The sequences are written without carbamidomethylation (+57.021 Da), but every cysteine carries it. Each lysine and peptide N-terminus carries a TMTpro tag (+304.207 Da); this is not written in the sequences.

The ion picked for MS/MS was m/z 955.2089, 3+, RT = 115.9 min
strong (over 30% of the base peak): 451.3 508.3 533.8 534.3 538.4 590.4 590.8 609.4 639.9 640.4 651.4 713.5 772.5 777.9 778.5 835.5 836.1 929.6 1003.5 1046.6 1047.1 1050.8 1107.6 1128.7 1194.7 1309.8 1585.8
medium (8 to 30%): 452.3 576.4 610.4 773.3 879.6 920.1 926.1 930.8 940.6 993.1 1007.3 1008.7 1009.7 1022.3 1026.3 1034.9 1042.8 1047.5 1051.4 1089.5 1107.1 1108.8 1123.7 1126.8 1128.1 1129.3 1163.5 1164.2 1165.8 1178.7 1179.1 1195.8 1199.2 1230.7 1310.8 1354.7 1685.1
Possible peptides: {"GLLQNVHLVFEN(+0.98)SVEDILSK": 0.98}
Modifications: deamidation on N12
Formula: C117[13C]14H213N27[15N]4O39
Explained intensity: 41%
Cleavages seen: 14 of 19
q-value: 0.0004
Order not shown by the fragments: G1-V6
Marked peaks: y(1) (451.3), b(7)++ (533.8), y(2) (538.4), b(8)++ (590.4), b(9)++ (639.9), y(3) (651.4), b(10)++ (713.5), b(11)++ (777.9), b(12)++ (835.5), y(5) (879.6), b(6) (929.6), b(15)++ (993.1), y(6) (1008.7), b(16)++ (1050.8), b(17)++ (1107.1), y(7) (1107.6), y(7) isotope (1108.8), b(18)++ (1163.5), y(8) (1194.7), y(8) isotope (1195.8), y(9) (1309.8), y(9) isotope (1310.8), y(11) (1585.8)

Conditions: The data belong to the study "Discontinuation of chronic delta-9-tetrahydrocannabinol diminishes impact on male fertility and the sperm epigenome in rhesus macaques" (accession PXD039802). The biological source of the sample is Macaca mulatta. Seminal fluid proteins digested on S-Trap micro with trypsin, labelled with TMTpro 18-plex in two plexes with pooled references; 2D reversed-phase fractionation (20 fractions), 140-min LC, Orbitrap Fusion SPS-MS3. Sample details: run type: fraction series; material: seminal fluid; mixed conditions: pre-THC, moderate THC, heavy THC and post-discontinuation samples plus pooled reference. enzyme=trypsin. Which instrument? Orbitrap Fusion. Fragment masses are of low resolution, good to about 0.5 m/z.